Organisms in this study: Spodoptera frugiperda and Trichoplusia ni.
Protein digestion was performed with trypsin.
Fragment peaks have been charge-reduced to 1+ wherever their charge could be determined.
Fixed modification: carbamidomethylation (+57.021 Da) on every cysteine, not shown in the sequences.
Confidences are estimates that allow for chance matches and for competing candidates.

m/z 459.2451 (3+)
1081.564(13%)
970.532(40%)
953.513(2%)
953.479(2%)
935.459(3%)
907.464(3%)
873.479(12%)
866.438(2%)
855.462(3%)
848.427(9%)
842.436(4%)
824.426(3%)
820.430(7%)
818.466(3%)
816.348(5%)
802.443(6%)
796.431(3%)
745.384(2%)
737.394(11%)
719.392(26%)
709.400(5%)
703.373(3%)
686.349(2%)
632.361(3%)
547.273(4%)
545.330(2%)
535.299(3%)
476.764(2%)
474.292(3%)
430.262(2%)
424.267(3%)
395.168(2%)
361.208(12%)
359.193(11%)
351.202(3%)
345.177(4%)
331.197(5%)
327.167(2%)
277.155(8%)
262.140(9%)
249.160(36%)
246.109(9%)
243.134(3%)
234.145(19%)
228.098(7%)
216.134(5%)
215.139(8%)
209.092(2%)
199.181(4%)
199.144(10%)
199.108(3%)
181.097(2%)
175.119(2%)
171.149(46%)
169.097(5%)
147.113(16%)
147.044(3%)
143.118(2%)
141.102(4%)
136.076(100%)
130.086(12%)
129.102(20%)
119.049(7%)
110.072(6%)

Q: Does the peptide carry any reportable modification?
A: No, there is none to report.

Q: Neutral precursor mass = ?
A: 1374.713 Da = 3 × (m/z − 1.00728).

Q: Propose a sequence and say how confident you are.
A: YLEPAVRPSESK (confidence 99%)

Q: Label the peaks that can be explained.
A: 129.102 -> y1-H2O, 130.086 -> y1-NH3, 136.076 -> imm Y, 141.102 -> int. PA-CO, 147.113 -> y1, 169.097 -> int. PA, 215.139 -> int. LE-CO, 216.134 -> y2-H2O, 234.145 -> y2, 243.134 -> int. LE, 249.160 -> a2, 277.155 -> b2, 345.177 -> y3-H2O, 424.267 -> int. PAVR, 476.764 -> y9-H2O++, 547.273 -> y5, 686.349 -> y6-NH3, 703.373 -> y6, 802.443 -> y7, 855.462 -> y8-H2O, 873.479 -> y8, 953.513 -> y9-NH3, 970.532 -> y9, 1081.564 -> y10-H2O

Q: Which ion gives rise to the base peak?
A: Assignment for m/z 136.076: imm Y, i.e. the immonium ion of tyrosine.